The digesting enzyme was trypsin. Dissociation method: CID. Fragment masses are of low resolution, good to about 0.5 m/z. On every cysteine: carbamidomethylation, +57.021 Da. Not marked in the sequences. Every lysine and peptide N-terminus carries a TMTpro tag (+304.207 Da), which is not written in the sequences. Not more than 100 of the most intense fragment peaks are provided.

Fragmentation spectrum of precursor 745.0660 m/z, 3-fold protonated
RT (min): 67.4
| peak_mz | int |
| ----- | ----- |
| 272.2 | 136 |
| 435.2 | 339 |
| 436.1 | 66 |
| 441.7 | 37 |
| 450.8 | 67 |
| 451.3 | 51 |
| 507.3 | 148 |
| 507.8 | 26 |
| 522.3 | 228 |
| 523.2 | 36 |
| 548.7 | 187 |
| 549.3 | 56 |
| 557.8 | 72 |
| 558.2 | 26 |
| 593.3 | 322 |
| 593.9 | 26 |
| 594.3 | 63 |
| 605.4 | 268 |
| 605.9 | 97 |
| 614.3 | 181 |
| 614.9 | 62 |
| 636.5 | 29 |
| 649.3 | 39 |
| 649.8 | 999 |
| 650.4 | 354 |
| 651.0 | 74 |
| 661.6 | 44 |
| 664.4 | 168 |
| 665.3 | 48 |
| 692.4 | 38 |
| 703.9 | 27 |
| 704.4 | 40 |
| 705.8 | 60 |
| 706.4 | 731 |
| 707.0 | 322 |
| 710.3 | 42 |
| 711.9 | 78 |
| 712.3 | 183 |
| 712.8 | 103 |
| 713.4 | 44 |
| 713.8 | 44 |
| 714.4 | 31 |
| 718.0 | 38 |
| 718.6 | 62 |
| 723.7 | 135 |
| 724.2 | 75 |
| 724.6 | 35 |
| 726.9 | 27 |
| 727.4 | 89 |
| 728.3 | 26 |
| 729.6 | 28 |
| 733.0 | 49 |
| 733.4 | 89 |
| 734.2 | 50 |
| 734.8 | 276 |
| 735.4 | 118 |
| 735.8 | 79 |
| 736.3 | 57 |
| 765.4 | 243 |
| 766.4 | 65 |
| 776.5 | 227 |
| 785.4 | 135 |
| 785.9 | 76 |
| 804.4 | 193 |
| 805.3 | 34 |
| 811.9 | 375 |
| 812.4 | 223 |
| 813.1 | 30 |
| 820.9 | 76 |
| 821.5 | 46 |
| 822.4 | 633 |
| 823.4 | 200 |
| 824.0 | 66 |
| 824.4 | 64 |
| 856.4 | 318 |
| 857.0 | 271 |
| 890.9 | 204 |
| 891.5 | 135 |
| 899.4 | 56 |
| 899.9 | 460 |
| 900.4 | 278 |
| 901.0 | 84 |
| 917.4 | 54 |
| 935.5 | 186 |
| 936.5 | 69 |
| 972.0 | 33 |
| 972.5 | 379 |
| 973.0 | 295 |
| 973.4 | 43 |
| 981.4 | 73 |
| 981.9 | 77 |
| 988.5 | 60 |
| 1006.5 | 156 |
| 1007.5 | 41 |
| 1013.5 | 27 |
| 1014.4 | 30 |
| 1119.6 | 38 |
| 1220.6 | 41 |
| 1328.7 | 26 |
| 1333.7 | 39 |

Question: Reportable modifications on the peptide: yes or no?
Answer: No reportable modification.

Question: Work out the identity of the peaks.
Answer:
b(10)²⁺ 649.8
b(11)²⁺ 706.4
y(8) 822.4
b(16)²⁺ 899.9
b(17)-H2O²⁺ 972.5
b(14)-H2O²⁺ 811.9
y(3) 435.2
y(5) 593.3
b(15)²⁺ 856.4
b(6) 900.4
b(12)²⁺ 734.8
b(9)-H2O²⁺ 605.4
y(7) 765.4
y(4) 522.3
b(13)-H2O²⁺ 776.5
b(16)-H2O²⁺ 890.9
y(8) 13C 823.4
y(8)-H2O 804.4
y(9) 935.5
b(3) 614.3
y(6) 664.4
y(10) 1006.5
b(7)²⁺ 507.3
y(2) 272.2
b(13)²⁺ 785.4
b(14)²⁺ 820.9
b(6)²⁺ 450.8
y(3) 13C 436.1
y(7) 13C 766.4
y(10)-H2O 988.5
y(6) 13C 665.3
y(12) 1220.6
y(10) 13C 1007.5
y(13) 1333.7
y(11) 1119.6
y(4) 13C 523.2
b(7) 1013.5

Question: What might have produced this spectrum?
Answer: GHDASQITLALGTAASYPR
Reliability: confident, 99%

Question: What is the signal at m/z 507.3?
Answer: The ion at m/z 507.3 is b(7)²⁺, corresponding to the first 7 residues (GHDASQI), charge 2+.